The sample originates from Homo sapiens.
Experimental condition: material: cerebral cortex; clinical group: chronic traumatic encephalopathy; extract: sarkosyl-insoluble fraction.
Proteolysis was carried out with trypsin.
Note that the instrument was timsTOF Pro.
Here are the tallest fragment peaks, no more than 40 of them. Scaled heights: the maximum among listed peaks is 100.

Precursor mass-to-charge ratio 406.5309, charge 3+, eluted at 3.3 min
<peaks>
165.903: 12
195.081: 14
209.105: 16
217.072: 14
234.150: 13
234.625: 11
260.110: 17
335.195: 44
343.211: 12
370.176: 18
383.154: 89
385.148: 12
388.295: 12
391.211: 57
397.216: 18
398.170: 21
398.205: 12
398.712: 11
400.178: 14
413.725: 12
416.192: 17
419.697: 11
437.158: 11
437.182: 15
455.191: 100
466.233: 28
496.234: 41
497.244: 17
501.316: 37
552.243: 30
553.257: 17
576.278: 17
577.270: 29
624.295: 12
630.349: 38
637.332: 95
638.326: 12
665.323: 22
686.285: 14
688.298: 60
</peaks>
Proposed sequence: AHC(+71.04)IQQMTSK
Posterior probability: 99%
Mods: propionamide on C3 | Share of listed intensity explained: 29% | Backbone bonds with an ion: 7 of 9 | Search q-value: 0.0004 | From protein: Septin-5 (SEPTIN5, Q99719) | Location: 309-318 | Observed mass: 1216.571 Da | Order taken from the database: A1-H2, S9-K10
Peak identities: b3 at 383.154; y3 at 335.195; b4 at 496.234; y5-NH3 at 577.270; y4 at 466.233; y5-H2O at 576.278; internal HC(+71.04)IQ at 553.257; b2 at 209.105; y2 at 234.150; b5 at 624.295